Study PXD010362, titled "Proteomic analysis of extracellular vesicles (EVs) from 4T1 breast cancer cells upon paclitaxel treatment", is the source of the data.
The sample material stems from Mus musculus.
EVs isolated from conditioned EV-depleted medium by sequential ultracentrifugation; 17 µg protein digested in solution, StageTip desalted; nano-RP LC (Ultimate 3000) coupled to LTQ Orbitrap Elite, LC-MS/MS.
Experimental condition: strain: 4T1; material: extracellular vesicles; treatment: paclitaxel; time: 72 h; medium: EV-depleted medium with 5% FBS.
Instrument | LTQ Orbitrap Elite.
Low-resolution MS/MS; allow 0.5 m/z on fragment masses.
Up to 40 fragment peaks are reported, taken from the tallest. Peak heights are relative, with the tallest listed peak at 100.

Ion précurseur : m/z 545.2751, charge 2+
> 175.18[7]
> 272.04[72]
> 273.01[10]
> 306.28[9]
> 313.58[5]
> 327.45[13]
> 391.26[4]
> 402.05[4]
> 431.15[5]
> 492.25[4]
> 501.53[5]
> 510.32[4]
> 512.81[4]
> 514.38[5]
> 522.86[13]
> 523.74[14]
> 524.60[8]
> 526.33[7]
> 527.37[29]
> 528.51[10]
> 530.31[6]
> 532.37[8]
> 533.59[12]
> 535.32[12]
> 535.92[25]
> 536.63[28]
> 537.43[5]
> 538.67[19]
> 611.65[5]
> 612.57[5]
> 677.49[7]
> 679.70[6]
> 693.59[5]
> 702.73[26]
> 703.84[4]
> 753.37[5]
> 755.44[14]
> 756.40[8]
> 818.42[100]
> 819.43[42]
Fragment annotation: none made
Interpretation: unknown
Measured neutral mass: 1088.536 Da